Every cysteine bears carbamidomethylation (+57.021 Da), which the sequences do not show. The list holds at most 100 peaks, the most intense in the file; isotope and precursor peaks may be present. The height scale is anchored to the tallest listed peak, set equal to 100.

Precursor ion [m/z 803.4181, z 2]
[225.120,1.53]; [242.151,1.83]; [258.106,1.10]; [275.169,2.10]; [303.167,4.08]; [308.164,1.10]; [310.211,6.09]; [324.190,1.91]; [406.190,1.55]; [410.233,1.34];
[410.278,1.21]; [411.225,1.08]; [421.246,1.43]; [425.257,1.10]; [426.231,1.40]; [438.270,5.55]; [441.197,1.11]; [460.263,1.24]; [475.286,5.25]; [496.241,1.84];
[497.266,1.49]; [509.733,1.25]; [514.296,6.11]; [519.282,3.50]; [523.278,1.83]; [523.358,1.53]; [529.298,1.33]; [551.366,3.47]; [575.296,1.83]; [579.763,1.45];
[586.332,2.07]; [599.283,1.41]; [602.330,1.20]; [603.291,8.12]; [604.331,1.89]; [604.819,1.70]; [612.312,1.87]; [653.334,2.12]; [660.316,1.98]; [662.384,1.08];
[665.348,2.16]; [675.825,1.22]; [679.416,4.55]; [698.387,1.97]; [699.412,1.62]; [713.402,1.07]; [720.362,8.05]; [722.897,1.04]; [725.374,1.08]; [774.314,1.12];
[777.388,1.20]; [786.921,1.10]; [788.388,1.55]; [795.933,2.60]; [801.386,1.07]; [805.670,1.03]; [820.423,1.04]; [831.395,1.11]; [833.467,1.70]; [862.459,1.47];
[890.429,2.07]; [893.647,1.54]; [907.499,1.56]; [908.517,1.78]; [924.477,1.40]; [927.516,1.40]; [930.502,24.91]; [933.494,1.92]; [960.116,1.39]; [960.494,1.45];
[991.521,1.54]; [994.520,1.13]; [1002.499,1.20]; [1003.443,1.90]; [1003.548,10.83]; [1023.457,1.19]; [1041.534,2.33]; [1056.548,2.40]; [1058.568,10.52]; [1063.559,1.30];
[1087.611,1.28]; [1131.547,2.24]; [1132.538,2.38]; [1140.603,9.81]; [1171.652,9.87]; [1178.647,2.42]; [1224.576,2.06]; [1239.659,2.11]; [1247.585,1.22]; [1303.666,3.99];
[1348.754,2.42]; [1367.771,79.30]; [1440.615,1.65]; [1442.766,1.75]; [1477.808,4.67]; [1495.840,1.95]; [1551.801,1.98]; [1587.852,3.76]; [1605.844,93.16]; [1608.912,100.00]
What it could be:
1) (+26.02)-YLYHGQTLETLGGK (30%)
Identified fragments:
- y5, 475.286
- y6, 604.331
- y10, 1003.548
- y11, 1140.603
- y12, 1303.666
- b2, 303.167
- b4, 603.291
- b5, 660.316
- b6, 788.388
- b8, 1002.499
- b9, 1131.547
- y7-H2O, 699.412
- a4, 575.296

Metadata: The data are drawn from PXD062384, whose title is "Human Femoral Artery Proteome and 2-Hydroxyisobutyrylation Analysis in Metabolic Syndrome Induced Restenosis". The origin of the sample is Homo sapiens. Digestion was done with trypsin. Instrument of acquisition: timsTOF Pro. Peaks come from MaxQuant's processed lists, in which most multiply charged fragments are given as 1+.